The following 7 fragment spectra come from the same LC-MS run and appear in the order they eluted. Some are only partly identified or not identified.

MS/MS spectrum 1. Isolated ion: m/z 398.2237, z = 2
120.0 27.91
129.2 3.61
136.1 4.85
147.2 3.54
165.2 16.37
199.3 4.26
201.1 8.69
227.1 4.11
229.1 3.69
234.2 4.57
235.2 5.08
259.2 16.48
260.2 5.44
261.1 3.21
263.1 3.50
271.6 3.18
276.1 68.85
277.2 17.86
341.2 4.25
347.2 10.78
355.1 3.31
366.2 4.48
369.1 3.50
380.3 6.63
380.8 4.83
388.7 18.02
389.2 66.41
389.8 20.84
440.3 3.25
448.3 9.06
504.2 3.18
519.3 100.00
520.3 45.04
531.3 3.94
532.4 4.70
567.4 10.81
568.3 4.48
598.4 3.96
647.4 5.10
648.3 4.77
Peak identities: 147.2 (y1); 234.2 (y2); 519.3 (y5); 647.4 (y6); 276.1 (b2); 648.3 (b6); 129.2 (y1-H2O); 259.2 (b2-NH3); 347.2 (y3 or b3); 448.3 (y4 or b4); 389.2 (precursor-H2O++); 520.3 (y5 iso1)
Proposed peptide: FQATLSK as its M+1 isotope
P(correct): 0.50
Also possible: FQATISK as its M+1 isotope - 0.50

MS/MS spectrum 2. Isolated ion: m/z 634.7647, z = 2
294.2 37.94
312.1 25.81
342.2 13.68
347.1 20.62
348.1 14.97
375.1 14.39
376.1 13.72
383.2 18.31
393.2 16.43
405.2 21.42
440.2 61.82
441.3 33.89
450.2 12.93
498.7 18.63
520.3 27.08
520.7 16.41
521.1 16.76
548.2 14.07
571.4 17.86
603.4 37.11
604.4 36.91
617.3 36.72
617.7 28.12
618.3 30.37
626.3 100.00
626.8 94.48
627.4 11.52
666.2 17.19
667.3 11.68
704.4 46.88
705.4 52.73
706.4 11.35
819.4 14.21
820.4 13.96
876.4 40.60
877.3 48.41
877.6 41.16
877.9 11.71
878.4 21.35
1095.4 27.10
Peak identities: 312.1 (y2); 383.2 (y3); 440.2 (y4); 603.4 (y5); 704.4 (y6); 819.4 (y7); 876.4 (y8); 520.3 (y9++); 393.2 (b3); 450.2 (b4); 666.2 (b6); 294.2 (y2-H2O); 375.1 (b3-H2O)
Proposed peptide: (+27.99)-NSYGDTYGAHR
P(correct): 0.85
Also possible: other - 0.15
Elemental formula: C53H73N17O20
Theoretical neutral mass: 1267.5218 Da
Matched intensity: 32%

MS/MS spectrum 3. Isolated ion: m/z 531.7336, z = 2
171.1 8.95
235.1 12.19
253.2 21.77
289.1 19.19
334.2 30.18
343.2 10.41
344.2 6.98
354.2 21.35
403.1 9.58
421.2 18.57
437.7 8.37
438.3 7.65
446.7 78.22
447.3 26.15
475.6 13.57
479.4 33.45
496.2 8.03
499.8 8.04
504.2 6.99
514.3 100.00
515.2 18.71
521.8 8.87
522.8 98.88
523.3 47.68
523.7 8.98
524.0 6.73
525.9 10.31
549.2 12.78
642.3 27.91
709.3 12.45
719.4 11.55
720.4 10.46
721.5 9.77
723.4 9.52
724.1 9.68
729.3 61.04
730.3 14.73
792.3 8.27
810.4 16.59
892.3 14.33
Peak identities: 253.2 (y2); 354.2 (y3); 514.3 (y4); 642.3 (y5); 729.3 (y6); 892.3 (y7); 446.7 (y7++); 171.1 (b2); 334.2 (b3); 421.2 (b4); 549.2 (b5); 709.3 (b6); 810.4 (b7); 235.1 (y2-H2O); 792.3 (b7-H2O); 522.8 (precursor-H2O++); 515.2 (y4 iso1); 730.3 (y6 iso1)
Proposed peptide: GLYSQC(+57.02)TPH
P(correct): 0.99
Elemental formula: C45H67N13O15S
Theoretical neutral mass: 1061.4600 Da
Matched intensity: 66%
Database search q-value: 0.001
Source protein: Acyl-CoA dehydrogenase (AB1Y20_015224, A0AB34JW50)
Protein positions: 496-504

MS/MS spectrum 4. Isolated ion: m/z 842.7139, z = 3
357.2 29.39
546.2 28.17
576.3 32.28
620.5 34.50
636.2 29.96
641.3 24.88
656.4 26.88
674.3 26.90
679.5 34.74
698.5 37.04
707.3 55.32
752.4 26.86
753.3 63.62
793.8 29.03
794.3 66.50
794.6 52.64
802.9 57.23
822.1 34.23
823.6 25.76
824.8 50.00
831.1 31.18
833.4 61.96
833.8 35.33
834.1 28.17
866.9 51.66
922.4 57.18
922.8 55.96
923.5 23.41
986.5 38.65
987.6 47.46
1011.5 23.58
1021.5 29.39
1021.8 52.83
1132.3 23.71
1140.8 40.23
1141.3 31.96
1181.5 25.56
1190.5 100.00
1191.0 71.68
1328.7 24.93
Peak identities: 620.5 (y5); 707.3 (y6); 794.6 (y7); 922.4 (y8); 1021.8 (y9); 656.4 (b6); 753.3 (b15++); 802.9 (b16++); 866.9 (b17++); 1141.3 (b22++); 1190.5 (b23++); 1132.3 (b22-H2O++); 1181.5 (b23-H2O++)
Proposed peptide: SERPDADGDESGASMVQSSFNLVK
P(correct): 0.90
Elemental formula: C103H164N30O42S
Theoretical neutral mass: 2525.1340 Da
Matched intensity: 39%
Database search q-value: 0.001
Source protein: Amino acid transporter transmembrane domain-containing protein (AB1Y20_002948, A0AB34JAI7)
Protein positions: 77-100

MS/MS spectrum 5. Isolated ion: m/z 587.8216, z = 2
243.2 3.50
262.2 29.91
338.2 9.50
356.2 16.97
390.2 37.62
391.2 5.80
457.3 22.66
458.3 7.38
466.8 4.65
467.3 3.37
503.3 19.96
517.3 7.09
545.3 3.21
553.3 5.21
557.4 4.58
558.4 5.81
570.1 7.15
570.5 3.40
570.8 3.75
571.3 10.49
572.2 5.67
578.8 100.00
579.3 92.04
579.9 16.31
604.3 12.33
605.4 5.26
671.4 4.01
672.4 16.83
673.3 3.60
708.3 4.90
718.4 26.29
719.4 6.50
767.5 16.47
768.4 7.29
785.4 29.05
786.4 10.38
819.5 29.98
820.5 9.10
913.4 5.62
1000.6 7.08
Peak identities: 262.2 (y2); 390.2 (y3); 503.3 (y4); 604.3 (y5); 718.4 (y6); 819.5 (y7); 466.8 (y8++); 517.3 (y9++); 243.2 (b2); 356.2 (b3); 457.3 (b4); 571.3 (b5); 672.4 (b6); 785.4 (b7); 913.4 (b8); 1000.6 (b9); 338.2 (b3-H2O); 553.3 (b5-H2O); 767.5 (b7-H2O); 578.8 (precursor-H2O++); 391.2 (y3 iso1); 458.3 (b4 iso1); 605.4 (y5 iso1); 673.3 (b6 iso1); 719.4 (y6 iso1); 786.4 (b7 iso1); 820.5 (y7 iso1)
Proposed peptide: (+27.99)-ITLTNTLQSR
P(correct): 0.90
Elemental formula: C49H87N15O18
Theoretical neutral mass: 1173.6354 Da
Matched intensity: 74%
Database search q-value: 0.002
Source protein: V-type proton ATPase subunit E (AB1Y20_000141, A0AB34K799)
Protein positions: 193-202

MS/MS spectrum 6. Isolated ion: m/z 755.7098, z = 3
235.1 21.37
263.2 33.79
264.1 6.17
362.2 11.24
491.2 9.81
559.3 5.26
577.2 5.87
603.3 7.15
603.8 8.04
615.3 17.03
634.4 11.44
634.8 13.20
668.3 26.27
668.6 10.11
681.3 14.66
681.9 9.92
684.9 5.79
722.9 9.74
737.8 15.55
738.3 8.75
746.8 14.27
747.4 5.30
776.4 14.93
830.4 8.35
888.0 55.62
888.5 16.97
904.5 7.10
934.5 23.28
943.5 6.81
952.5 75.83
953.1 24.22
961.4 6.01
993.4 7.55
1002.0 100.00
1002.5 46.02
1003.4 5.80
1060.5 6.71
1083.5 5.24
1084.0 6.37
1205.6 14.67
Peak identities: 615.3 (y5); 961.4 (y8); 1205.6 (y10); 603.3 (y10++); 681.3 (y11++); 737.8 (y12++); 830.4 (y14++); 888.0 (y15++); 952.5 (y16++); 1002.0 (y17++); 668.3 (y17+++); 1084.0 (y18++); 722.9 (y18+++); 263.2 (b2); 362.2 (b3); 491.2 (b4); 904.5 (b8); 1060.5 (b9); 776.4 (b13++); 235.1 (a2)
Proposed peptide: VYVEN(+0.98)GQLRPFSC(+57.02)VIETPR
P(correct): 0.98
Elemental formula: C100H157N27O31S
Theoretical neutral mass: 2264.1260 Da
Matched intensity: 66%
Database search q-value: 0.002

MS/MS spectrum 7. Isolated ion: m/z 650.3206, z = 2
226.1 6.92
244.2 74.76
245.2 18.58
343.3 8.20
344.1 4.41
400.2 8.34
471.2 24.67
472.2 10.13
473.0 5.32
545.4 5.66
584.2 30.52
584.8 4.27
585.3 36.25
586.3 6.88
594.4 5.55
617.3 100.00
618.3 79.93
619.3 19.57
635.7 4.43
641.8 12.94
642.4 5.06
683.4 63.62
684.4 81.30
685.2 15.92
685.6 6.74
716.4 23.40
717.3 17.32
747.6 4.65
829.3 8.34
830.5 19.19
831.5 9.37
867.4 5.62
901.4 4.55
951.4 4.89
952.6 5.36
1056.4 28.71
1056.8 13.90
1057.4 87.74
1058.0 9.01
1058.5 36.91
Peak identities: 244.2 (y2); 343.3 (y3); 400.2 (y4); 617.3 (y6); 716.4 (y7); 829.3 (y8); 471.2 (b4); 584.2 (b5); 683.4 (b6); 1056.4 (b10); 226.1 (y2-H2O); 472.2 (b4 iso1)
Proposed peptide: C(+39.99)DVILVGC(+57.02)GVPK
P(correct): 0.70
Also possible: other - 0.30

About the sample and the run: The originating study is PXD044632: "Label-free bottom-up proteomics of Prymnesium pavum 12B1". The sample under study is from Prymnesium parvum. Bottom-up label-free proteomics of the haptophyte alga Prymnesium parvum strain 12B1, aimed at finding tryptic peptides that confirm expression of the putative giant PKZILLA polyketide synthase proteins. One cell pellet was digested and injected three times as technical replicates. Sample details: strain: 12B1; material: lyophilized cell pellet; extract: tryptic peptides (urea/SDS lysate). Digestion enzyme: trypsin. Spectra were acquired by CID fragmentation; the instrument was Orbitrap Fusion. Fragment tolerance: 0.5 m/z.